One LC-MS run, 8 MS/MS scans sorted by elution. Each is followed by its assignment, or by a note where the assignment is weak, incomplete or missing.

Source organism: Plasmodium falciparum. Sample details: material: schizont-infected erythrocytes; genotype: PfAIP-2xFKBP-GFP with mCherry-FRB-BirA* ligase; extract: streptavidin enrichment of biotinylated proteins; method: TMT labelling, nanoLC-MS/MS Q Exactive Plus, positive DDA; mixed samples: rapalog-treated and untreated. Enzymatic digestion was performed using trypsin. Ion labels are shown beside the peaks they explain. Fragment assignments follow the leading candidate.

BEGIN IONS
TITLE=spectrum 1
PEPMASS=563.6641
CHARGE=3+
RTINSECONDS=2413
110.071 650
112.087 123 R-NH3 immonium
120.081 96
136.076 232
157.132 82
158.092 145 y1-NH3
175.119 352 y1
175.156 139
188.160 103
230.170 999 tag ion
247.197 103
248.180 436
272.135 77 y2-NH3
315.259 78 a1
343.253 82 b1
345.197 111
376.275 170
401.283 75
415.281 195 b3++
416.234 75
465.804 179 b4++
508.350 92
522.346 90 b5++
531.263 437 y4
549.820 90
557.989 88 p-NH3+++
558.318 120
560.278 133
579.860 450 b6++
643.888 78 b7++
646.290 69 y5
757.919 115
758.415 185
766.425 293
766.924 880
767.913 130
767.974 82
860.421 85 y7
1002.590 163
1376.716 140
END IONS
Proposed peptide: (+229.16)-LK(+229.16)ETIDQNNR (confidence 99%)

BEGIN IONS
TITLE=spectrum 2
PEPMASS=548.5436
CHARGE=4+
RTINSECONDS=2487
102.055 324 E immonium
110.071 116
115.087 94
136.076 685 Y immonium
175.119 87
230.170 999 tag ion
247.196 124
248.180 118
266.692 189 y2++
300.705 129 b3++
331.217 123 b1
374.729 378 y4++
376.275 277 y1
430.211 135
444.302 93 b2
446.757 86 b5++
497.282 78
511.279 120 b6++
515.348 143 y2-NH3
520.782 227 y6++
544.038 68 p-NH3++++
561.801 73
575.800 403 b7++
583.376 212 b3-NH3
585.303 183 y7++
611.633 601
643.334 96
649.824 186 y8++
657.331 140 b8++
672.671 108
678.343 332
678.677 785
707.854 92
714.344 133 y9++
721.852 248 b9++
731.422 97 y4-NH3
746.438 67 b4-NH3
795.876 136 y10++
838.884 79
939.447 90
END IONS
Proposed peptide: (+229.16)-TLRYEEEYESERK(+229.16) isolated at M+1 (confidence 99%)

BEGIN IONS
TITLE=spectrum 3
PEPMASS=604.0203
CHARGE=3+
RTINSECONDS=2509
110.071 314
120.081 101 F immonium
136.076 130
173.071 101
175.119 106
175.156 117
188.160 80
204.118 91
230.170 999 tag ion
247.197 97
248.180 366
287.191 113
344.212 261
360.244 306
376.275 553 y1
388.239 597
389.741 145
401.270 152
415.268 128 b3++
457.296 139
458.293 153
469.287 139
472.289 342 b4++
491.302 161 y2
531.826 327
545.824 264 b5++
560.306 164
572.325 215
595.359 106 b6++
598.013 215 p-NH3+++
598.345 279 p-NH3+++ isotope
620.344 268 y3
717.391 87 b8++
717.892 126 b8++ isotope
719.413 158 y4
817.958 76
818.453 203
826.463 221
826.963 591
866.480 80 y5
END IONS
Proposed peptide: (+229.16)-K(+229.16)NQNFVEDK(+229.16) isolated at M+1 (confidence 99%)

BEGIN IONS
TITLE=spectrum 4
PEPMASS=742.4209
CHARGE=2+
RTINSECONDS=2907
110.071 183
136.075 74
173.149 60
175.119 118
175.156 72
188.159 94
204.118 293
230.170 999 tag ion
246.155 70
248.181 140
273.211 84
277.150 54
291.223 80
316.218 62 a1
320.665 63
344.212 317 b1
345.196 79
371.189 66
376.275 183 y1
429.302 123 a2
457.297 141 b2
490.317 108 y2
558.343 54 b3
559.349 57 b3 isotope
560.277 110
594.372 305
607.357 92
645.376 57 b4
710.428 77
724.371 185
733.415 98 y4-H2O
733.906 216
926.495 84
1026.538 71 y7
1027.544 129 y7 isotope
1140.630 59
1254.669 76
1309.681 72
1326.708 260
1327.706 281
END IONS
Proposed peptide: (+229.16)-NITSSNFNK(+229.16) isolated at M+1 (confidence 99%)

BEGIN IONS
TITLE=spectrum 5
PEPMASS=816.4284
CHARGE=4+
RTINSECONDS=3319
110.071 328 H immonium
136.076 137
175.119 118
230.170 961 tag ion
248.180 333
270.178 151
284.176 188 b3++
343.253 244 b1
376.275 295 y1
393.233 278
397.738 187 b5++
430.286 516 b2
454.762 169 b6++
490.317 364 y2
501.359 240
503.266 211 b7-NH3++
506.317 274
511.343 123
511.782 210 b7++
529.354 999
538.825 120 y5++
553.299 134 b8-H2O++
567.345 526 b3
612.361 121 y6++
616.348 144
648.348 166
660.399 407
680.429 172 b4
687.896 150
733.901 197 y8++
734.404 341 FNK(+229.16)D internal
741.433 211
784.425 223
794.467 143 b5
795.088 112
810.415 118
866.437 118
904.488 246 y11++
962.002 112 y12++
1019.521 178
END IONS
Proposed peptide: (+229.16)-LSHLNNNTTNN(+0.98)NNINEFNK(+229.16)DNK(+229.16) isolated at M+2 (confidence 65%) / (+229.16)-LSHLNNNTTNNN(+0.98)NINEFNK(+229.16)DNK(+229.16) isolated at M+2 (confidence 10%) / (+229.16)-LSHLNNNTTNNNN(+0.98)INEFNK(+229.16)DNK(+229.16) isolated at M+2 (confidence 5%)

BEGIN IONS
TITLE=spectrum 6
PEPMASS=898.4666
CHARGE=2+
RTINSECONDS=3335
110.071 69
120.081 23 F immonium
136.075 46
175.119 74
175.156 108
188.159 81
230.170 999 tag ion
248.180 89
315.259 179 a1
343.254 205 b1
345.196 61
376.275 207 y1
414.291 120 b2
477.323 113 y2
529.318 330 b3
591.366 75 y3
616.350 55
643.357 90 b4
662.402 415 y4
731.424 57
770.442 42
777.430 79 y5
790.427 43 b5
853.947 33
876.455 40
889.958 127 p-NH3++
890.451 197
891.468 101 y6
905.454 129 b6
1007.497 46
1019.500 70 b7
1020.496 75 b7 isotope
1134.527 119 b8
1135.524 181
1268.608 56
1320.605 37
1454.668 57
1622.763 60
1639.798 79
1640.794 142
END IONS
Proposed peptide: (+229.16)-IADNFDNN(+0.98)ANTK(+229.16) (confidence 99%)

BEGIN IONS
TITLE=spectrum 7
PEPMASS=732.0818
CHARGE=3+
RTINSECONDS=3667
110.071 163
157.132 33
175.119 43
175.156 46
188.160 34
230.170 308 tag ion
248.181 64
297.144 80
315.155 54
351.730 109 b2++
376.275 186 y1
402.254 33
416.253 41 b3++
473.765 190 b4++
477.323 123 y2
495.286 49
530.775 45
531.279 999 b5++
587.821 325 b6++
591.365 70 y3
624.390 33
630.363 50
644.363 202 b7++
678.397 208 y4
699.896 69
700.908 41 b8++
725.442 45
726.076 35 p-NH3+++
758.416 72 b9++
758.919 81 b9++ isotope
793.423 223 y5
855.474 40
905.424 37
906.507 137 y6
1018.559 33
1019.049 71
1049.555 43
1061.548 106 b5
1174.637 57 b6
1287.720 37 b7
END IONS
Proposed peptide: (+229.16)-K(+229.16)DEDDIIIDSNTK(+229.16) isolated at M+1 (confidence 99%)

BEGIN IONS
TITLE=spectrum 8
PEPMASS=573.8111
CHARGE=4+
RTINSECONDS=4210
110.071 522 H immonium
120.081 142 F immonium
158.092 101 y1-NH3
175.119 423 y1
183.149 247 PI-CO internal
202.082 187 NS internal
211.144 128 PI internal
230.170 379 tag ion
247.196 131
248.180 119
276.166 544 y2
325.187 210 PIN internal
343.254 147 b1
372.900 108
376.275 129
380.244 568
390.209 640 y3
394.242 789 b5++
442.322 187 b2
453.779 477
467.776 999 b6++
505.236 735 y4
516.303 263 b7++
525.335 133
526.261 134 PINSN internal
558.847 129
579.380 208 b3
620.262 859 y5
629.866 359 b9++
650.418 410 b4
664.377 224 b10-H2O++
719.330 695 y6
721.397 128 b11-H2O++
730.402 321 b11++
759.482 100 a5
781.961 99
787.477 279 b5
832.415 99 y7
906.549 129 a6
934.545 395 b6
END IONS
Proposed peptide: (+229.16)-LVHAHFPINSNIVDN(+0.98)NTR isolated at M+1 (confidence 55%) / (+229.16)-LVHAHFPINSNIVDNN(+0.98)TR isolated at M+1 (confidence 35%)